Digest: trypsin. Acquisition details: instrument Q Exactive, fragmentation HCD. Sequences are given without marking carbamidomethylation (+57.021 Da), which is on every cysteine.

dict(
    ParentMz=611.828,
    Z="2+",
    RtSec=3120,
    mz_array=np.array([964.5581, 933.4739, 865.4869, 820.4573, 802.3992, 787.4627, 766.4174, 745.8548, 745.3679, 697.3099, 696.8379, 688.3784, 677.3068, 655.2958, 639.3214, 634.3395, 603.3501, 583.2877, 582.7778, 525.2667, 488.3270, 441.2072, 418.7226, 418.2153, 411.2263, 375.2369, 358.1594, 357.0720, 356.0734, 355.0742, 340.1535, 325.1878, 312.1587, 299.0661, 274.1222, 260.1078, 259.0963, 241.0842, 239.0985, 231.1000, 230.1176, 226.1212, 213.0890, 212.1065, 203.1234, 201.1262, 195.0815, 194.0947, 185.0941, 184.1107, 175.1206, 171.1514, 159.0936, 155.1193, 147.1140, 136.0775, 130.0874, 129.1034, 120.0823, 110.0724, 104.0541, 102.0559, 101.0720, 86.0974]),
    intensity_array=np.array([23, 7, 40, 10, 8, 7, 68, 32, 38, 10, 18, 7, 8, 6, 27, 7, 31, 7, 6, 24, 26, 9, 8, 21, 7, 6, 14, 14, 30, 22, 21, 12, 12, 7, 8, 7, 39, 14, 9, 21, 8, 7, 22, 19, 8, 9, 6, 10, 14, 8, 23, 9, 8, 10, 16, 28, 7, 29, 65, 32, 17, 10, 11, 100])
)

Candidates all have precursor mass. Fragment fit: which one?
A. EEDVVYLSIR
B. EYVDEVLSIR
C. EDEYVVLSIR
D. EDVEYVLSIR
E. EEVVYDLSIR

Option E: EEVVYDLSIR. b and y ions matched to peaks: 5 for A, 3 for B, 3 for C, 3 for D and 9 for E.

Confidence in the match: high, 99%
Fragment ions:
175.1206	y1
375.2369	y3
488.3270	y4
603.3501	y5
766.4174	y6
865.4869	y7
964.5581	y8
259.0963	b2
358.1594	b3
241.0842	b2-18
340.1535	b3-18
102.0559	a1
231.1000	a2
86.0974	L/I immonium
136.0775	Y immonium